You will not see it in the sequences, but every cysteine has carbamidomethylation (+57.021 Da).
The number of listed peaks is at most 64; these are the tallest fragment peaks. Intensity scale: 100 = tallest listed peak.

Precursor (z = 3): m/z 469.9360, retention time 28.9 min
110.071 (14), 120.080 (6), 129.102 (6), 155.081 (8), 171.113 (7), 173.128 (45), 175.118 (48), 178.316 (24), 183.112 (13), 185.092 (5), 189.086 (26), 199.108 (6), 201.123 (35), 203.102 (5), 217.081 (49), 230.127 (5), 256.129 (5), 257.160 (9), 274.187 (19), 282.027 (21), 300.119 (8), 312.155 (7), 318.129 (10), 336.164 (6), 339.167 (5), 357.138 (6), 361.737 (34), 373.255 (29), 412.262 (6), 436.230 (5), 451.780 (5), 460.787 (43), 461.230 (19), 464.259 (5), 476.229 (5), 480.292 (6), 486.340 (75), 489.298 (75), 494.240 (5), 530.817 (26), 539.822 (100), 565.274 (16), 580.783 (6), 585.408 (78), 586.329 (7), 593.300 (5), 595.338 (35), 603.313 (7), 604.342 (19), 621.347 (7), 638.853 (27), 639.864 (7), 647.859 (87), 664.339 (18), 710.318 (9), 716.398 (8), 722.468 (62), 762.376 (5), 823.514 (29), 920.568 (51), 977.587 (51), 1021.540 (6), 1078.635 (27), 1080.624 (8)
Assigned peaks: y1 at 175.118; y2 at 274.187; y3 at 373.255; y4 at 486.340; y5 at 585.408; y6 at 722.468; y6^2+ at 361.737; y7 at 823.514; y7^2+ at 412.262; y8 at 920.568; y8^2+ at 460.787; y9 at 977.587; y9^2+ at 489.298; y10 at 1078.635; y10^2+ at 539.822; y11^2+ at 604.342; y12^2+ at 647.859; b2 at 201.123; y2-17 at 257.160; y8-18^2+ at 451.780; y9-18^2+ at 480.292; y10-18^2+ at 530.817; y11-18^2+ at 595.338; y12-18^2+ at 638.853; b2-18 at 183.112; b3-18 at 312.155; a2 at 173.128; precursor-17^3+ at 464.259; GP internal at 155.081; PT-28 internal at 171.113; SE-28 internal at 189.086; PT internal at 199.108; SE internal at 217.081; TGP internal at 256.129; SET-18 internal at 300.119; SET internal at 318.129; PTH internal at 336.164; H immonium at 110.071
Proposed peptides: {"ISETGPTHVLVVR": "99%"}
Calculated monoisotopic mass: 1406.7882 Da
Precursor mass error: -1.4 ppm
Bond coverage: 12 of 12
Measured neutral mass: 1406.786 Da
Order not shown by the fragments: none

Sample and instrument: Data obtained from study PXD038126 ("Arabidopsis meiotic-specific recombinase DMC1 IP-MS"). This sample is of Arabidopsis thaliana origin. The study searched for regulators of the meiotic recombinase DMC1 stability in Arabidopsis by anti-FLAG immunoprecipitation-mass spectrometry of DMC1-FLAG transgenic plants, with empty-vector (FLAG) plants used to remove background interactors. Candidate interactors were analysed for GO enrichment and DMC1 ubiquitination sites were mapped. Experimental condition: treatment: anti-FLAG immunoprecipitation. The protease here was trypsin. Peptides were fragmented with HCD and the spectra were recorded on Orbitrap Fusion Lumos.